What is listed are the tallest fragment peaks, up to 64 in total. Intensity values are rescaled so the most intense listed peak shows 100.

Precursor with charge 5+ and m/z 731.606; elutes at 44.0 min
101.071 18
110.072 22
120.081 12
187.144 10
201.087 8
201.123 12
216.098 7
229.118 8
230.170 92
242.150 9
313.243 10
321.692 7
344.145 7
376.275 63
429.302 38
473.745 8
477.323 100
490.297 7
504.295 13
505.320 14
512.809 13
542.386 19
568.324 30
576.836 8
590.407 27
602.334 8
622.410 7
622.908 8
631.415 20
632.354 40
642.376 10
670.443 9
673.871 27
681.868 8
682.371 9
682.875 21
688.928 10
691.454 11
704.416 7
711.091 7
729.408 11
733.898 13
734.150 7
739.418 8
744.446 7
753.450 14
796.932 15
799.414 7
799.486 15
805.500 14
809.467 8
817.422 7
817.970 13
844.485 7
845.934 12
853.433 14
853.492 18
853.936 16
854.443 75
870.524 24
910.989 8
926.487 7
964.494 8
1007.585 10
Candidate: K(+229.16)ALQEAHQQTLDDLQAEEDK(+229.16)VNTLTK(+229.16)
Confidence: firm, 98%
Molecular formula: C149[13C]12H268N39[15N]3O53
Calculated mass: 3652.9881 Da
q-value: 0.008
Observed mass: 3652.994 Da
Peak annotations:
* 101.071 = immonium Q
* 110.072 = immonium H
* 201.087 = internal EA
* 201.123 = internal LD-CO
* 216.098 = internal NT
* 229.118 = internal LD
* 230.170 = intact tag
* 242.150 = internal LQ
* 344.145 = internal LDD
* 376.275 = y1+
* 429.302 = b2+
* 477.323 = y2+
* 504.295 = b7++
* 542.386 = b3+
* 568.324 = b8++
* 590.407 = y3+
* 602.334 = internal EDK(+229.16)
* 622.410 = y7-H2O++
* 622.908 = y7-NH3++
* 631.415 = y7++
* 632.354 = b9++
* 670.443 = b4+
* 673.871 = b10-H2O++
* 682.875 = b10++
* 688.928 = y8++
* 691.454 = y4+
* 739.418 = b11++
* 744.446 = y9-H2O++
* 753.450 = y9++
* 796.932 = b12++
* 799.486 = b5+
* 805.500 = y5+
* 817.970 = y10++
* 844.485 = y11-H2O++
* 845.934 = b13-NH3++
* 853.492 = y11++
* 854.443 = b13++
* 870.524 = b6+
* 910.989 = b14++
* 1007.585 = b7+

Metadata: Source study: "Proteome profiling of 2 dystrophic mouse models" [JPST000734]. In terms of species, the sample is from Mus musculus. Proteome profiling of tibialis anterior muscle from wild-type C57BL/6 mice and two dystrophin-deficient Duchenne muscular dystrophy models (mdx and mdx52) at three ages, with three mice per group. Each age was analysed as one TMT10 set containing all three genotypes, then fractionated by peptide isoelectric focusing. Sample conditions: strain: C57BL/6 background; material: tibialis anterior muscle; health: mixed: healthy and Duchenne muscular dystrophy models; multiplexed genotypes: wild type, mdx, mdx52 (3 mice each); fraction: IEF fraction 63. Peptides were generated by digestion with trypsin. The peptide ions were fragmented by HCD; the mass spectrometer was Q Exactive.